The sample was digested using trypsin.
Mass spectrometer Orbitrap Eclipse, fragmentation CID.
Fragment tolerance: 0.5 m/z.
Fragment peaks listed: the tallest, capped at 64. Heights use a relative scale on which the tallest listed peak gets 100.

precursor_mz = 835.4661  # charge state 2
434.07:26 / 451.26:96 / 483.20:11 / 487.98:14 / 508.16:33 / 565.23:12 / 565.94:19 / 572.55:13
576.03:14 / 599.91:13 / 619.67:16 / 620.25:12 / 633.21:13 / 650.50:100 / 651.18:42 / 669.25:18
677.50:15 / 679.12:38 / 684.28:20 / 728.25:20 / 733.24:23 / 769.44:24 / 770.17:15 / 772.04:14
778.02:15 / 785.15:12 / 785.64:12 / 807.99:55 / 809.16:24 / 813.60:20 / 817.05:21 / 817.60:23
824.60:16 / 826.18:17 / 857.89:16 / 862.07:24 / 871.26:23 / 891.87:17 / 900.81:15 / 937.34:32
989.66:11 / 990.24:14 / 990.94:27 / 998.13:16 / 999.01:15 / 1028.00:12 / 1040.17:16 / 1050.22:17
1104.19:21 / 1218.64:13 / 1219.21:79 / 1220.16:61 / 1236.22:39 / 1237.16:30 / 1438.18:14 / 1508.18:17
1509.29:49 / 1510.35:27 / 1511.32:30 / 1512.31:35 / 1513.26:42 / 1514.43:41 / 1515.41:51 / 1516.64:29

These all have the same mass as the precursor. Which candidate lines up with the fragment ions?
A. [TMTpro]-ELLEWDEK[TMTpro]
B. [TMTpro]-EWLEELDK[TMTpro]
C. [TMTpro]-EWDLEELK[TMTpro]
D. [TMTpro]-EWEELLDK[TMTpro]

B
Tally of matched b and y ions: 4 for A, 13 for B, 6 for C and 9 for D.

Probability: 0.99
Fragment matches: 451.26 [y1] | 565.94 [y2] | 679.12 [y3] | 807.99 [y4] | 937.34 [y5] | 1050.22 [y6] | 1236.22 [y7] | 434.07 [b1] | 620.25 [b2] | 733.24 [b3] | 862.07 [b4] | 1104.19 [b6] | 1219.21 [b7] | 826.18 [precursor-H2O²⁺] | 809.16 [y4 M+1] | 1220.16 [b7 M+1] | 1237.16 [y7 M+1]